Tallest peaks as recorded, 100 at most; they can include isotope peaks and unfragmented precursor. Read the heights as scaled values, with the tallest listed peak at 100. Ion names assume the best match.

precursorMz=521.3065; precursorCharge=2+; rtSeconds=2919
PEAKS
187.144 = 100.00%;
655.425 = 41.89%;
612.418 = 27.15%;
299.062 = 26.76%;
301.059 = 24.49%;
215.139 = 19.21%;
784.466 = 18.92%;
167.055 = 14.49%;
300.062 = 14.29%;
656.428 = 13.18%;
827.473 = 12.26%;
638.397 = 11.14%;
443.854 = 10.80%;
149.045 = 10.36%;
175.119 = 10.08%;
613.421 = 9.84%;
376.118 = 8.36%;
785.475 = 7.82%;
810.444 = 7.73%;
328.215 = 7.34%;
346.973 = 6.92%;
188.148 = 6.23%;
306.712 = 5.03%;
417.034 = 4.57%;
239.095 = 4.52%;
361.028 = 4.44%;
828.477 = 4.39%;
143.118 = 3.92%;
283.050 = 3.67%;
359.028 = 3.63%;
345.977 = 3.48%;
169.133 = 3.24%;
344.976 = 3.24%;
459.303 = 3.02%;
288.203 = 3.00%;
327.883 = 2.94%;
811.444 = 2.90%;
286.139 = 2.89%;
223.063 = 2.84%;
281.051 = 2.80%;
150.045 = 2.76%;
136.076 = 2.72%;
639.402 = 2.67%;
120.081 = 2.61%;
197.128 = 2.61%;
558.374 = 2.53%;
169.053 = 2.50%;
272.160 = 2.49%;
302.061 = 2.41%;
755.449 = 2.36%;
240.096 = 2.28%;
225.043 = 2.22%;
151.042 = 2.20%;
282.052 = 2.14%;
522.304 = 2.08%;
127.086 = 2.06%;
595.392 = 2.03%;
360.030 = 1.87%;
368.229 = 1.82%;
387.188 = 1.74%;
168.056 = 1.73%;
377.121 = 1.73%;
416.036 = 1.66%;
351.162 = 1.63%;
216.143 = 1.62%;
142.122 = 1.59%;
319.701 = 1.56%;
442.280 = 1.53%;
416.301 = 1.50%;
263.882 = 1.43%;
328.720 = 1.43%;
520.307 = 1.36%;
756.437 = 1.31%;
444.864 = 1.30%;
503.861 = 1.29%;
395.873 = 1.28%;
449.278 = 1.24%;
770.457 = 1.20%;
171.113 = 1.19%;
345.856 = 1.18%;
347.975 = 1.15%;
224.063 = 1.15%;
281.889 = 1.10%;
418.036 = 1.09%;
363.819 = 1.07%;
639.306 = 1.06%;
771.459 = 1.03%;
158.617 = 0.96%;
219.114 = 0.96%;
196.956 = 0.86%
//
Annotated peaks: y1 +R at 175.119, y2 +I at 288.203, y3 +K(+43.01) at 459.303, y4 +V at 558.374, y5 +P at 655.425, y5^2 at 328.215, y6 +D at 770.457, y7 +G at 827.473, b2 +TL at 215.139, b3 +G at 272.160, b4 +D at 387.188, y3-NH3 at 442.280, y5-NH3 at 638.397, y5-NH3^2 at 319.701, y7-NH3 at 810.444, b2-H2O at 197.128, a2 at 187.144, int. LG-CO at 143.118, int. LG at 171.113, int. LGD at 286.139, int. PVK(+43.01) at 368.229, a2 13C at 188.148, b2 13C at 216.143, y5^2 13C at 328.720, y5-NH3 13C at 639.402, y5 13C at 656.428, y6 13C at 771.459, y7-NH3 13C at 811.444, y7 13C at 828.477
Candidates, best first:
1. TLGDPVK(+43.01)IR, 0.90
Formula: C45H80N14O14
Monoisotopic mass: 1040.5978 Da
Share of listed intensity explained: 49%
Backbone bonds with an ion: 7 of 8
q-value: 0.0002
Source protein: Dynein axonemal heavy chain 7 (PTSG_07966, F2UGU8)
Position in protein: 3076-3084
Observed mass: 1040.598 Da

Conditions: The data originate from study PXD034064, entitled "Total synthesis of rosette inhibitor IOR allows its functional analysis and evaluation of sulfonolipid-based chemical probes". Protein cleavage by trypsin.